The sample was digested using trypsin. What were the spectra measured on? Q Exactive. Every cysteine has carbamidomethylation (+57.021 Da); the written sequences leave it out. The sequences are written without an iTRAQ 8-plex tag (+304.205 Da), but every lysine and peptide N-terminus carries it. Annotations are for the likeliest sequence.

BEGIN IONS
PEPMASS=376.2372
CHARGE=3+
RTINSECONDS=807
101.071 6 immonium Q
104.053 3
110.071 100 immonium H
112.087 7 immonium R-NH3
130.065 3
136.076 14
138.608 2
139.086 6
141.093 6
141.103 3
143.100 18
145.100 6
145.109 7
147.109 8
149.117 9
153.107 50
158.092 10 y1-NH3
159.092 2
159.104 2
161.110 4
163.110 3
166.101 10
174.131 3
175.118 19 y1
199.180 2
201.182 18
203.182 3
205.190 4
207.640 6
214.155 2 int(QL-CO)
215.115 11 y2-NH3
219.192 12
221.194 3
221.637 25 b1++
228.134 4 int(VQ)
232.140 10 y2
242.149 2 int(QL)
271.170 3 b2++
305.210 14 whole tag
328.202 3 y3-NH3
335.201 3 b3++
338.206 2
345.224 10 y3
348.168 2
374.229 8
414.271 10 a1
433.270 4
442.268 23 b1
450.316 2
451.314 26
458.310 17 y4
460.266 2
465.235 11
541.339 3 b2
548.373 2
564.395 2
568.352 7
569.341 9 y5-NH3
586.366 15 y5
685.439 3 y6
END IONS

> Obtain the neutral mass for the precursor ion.
M = (m/z − 1.00728) × 3 = 1125.690 Da.

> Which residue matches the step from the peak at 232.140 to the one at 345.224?
Delta = 113.084; match: leucine or isoleucine (L/I) (residue mass 113.084).

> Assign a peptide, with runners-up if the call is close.
HVQLLGR - very high

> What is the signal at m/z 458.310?
At m/z 458.310 the ion is y4, which denotes the last 4 residues (LLGR), charge 1+.